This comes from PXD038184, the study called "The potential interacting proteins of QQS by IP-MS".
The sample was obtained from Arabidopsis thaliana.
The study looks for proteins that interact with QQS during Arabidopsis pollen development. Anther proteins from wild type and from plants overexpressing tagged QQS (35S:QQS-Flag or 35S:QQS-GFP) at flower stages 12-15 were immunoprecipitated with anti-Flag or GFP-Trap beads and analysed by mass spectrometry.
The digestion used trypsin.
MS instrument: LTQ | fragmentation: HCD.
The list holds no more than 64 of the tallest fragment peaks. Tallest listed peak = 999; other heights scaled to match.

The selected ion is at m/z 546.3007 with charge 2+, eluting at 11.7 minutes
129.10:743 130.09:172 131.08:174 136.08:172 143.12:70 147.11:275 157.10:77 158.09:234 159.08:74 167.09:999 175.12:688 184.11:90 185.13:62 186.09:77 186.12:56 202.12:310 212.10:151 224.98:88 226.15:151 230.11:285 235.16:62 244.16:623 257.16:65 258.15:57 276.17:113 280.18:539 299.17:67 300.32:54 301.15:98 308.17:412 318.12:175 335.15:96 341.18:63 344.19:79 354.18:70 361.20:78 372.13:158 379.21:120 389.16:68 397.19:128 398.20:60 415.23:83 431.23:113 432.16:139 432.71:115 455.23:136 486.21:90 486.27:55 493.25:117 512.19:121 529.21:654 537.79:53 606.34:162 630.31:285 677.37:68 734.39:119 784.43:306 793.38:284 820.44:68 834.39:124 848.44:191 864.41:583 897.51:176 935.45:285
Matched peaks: {"147.11": "y1 +K", "244.16": "y2 +P", "415.23": "y4 +GN", "784.43": "y8", "897.51": "y9 +I", "308.17": "b2 +H[+57.0215]I", "379.21": "b3 +A", "493.25": "b4 +N", "606.34": "b5 +L", "677.37": "b6 +A", "734.39": "b7 +G", "848.44": "b8 +N", "129.10": "y1-H2O", "130.09": "y1-NH3", "226.15": "y2-H2O", "341.18": "y3-NH3", "398.20": "y4-NH3", "361.20": "b3-H2O", "167.09": "a1", "280.18": "a2", "820.44": "a8", "537.79": "precursor-NH3++", "299.17": "IAN internal"}
Proposed sequence: H[+57.0215]IANLAGNPK 75%; else [+57.0215]-HIANLAGNPK 15%
The peaks do not settle the modification site.
Observed mass: 1090.587 Da